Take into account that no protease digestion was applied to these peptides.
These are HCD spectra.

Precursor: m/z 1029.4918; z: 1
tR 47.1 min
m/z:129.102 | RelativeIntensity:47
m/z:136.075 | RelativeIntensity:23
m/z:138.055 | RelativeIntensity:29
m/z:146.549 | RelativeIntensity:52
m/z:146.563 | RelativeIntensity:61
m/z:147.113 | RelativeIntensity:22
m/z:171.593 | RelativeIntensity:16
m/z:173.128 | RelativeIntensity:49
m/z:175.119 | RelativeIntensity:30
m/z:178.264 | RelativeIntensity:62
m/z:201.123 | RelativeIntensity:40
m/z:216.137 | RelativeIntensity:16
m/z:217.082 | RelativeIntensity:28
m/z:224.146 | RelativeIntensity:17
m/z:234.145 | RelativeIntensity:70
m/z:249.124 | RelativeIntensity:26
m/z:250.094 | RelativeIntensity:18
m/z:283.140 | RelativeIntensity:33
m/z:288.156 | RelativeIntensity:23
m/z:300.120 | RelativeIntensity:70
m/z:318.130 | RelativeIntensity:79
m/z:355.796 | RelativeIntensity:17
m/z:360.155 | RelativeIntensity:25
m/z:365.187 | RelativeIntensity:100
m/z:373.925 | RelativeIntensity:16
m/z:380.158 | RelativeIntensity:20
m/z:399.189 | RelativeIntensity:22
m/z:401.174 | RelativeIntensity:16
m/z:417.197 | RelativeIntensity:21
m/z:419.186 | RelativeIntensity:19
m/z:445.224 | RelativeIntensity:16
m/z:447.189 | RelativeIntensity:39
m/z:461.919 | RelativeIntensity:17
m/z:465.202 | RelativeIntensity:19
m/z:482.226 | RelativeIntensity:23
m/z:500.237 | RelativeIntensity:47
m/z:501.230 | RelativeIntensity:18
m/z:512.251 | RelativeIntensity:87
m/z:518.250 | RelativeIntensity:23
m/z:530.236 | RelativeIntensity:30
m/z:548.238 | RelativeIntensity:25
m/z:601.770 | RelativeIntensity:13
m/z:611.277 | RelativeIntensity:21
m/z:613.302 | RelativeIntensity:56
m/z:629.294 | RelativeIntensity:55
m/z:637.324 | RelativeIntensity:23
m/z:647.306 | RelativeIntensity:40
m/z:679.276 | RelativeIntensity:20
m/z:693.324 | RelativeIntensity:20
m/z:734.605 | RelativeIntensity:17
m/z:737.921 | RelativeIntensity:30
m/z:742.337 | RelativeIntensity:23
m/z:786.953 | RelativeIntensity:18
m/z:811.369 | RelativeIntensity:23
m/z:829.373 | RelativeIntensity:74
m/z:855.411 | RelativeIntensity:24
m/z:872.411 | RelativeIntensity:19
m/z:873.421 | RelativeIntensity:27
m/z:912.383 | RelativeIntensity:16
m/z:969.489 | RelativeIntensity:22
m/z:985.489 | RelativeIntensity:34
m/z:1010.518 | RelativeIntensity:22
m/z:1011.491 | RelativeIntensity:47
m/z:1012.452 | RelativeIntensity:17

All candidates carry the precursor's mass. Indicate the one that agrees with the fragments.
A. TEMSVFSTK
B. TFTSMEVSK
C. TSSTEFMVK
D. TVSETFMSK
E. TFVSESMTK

Option D, TVSETFMSK. Matched b and y ions by option: 2 for A, 3 for B, 1 for C, 11 for D and 2 for E.

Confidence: 0.99
Peak annotations: [(129.102, "y1-H2O"), (147.113, "y1"), (173.128, "a2"), (201.123, "b2"), (216.137, "y2-H2O"), (234.145, "y2"), (288.156, "b3"), (300.120, "SET-H2O internal"), (318.130, "SET internal"), (365.187, "y3"), (399.189, "b4-H2O"), (417.197, "b4"), (500.237, "b5-H2O"), (512.251, "y4"), (518.250, "b5"), (613.302, "y5"), (647.306, "b6-H2O"), (742.337, "y6"), (811.369, "y7-H2O"), (829.373, "y7"), (1011.491, "parent-H2O"), (1012.452, "parent-NH3")]